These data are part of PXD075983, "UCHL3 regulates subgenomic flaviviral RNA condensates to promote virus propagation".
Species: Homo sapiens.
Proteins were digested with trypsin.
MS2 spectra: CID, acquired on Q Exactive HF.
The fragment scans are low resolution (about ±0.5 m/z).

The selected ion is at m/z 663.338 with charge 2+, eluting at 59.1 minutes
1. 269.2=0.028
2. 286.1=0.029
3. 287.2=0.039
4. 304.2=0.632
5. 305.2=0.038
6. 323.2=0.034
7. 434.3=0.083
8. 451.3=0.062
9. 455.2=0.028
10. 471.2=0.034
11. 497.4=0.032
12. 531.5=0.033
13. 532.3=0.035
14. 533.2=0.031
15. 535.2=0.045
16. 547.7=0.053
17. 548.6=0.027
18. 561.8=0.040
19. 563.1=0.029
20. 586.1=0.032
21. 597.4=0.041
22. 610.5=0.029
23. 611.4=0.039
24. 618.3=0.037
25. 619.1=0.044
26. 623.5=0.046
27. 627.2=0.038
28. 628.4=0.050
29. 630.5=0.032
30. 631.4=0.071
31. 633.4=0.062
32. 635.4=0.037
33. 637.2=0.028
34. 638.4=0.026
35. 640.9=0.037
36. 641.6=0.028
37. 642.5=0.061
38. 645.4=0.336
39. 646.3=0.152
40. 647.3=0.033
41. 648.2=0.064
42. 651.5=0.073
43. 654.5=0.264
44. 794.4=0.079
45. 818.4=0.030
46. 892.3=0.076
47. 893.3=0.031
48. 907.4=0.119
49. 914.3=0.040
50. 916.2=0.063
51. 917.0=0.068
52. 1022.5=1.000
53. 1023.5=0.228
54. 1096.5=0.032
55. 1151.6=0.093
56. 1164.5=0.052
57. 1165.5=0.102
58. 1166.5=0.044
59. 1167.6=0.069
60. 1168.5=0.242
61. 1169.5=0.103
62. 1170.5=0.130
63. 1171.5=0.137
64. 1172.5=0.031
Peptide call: [+304.2071]-ETMQIDER (95%)
Calculated monoisotopic mass: 1324.6618 Da
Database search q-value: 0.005
Protein match: Pre-mRNA-splicing factor SLU7 (SLU7, O95391)
Annotation: 286.1 is y2-H2O; 287.2 is y2-NH3; 304.2 is y2; 434.3 is b1; 532.3 is y4; 535.2 is b2; 654.5 is precursor-H2O^2+; 794.4 is b4; 892.3 is y7; 893.3 is y7 isotope; 907.4 is b5; 1022.5 is b6; 1023.5 is b6 isotope; 1151.6 is b7